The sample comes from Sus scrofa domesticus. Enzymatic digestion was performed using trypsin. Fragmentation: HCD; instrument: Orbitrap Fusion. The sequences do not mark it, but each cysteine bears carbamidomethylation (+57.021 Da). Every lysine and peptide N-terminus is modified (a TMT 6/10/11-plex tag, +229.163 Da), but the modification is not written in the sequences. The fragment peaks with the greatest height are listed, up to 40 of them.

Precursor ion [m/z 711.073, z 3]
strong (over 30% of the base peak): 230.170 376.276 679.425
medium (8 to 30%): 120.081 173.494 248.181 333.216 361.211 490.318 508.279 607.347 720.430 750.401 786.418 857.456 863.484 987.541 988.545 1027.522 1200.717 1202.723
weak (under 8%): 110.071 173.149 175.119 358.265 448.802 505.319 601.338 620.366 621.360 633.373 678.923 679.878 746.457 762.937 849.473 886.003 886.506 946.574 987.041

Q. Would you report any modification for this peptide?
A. Negative.

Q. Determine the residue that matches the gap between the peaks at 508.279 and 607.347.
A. A residue mass of 99.068, that of valine (V), matches the observed gap of 99.068.

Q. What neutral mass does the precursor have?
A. M = (m/z − 1.00728) × 3 = 2130.197 Da.

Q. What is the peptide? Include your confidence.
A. MFVLEQEEYKK, 0.99

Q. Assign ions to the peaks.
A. immonium F (120.081) | intact tag (230.170) | a1 (333.216) | y1-H2O (358.265) | b1 (361.211) | y1 (376.276) | y3 2+ (448.802) | b2 (508.279) | b3 (607.347) | b4 (720.430) | y8 2+ (762.937) | b5 (849.473) | y10 2+ (886.003) | y10 2+ M+1 (886.506)

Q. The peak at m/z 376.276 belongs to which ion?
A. Ion: y1. m/z: 376.276. Corresponds to the last residue (K), charge 1+.

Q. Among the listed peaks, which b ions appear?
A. b1, b2, b3, b4 and b5.

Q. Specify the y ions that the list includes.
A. y1, y3, y8 and y10.